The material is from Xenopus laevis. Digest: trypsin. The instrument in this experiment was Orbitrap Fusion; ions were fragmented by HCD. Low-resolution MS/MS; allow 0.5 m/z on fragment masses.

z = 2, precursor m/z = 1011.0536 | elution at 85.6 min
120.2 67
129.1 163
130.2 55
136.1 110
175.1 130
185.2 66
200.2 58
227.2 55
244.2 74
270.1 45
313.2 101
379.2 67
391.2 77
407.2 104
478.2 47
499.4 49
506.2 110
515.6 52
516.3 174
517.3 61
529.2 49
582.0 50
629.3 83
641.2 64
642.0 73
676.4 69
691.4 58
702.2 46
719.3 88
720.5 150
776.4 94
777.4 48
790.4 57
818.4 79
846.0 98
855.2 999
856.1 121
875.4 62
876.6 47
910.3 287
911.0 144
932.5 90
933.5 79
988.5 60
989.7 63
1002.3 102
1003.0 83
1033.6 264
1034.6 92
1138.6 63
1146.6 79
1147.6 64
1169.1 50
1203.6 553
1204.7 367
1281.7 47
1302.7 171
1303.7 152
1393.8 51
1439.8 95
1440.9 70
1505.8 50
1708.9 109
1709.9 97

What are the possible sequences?
LAQPGDHVGITGVFLPMLR
Posterior probability: 99%

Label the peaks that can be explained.
120.2 (immonium F), 175.1 (y1), 185.2 (b2), 270.1 (y2-18), 313.2 (b3), 516.3 (y4), 629.3 (y5), 691.4 (a7), 702.2 (b7-17), 719.3 (b7), 720.5 (y13^2), 776.4 (y6), 777.4 (y6+i), 790.4 (a8), 818.4 (b8), 846.0 (y16-18^2), 855.2 (y16^2), 875.4 (b9), 932.5 (y8), 988.5 (b10), 1002.3 (precursor-18^2), 1003.0 (precursor-17^2), 1033.6 (y9), 1034.6 (y9+i), 1203.6 (y11), 1204.7 (y11+i), 1302.7 (y12), 1303.7 (y12+i), 1439.8 (y13), 1440.9 (y13+i), 1505.8 (b15), 1708.9 (y16), 1709.9 (y16+i)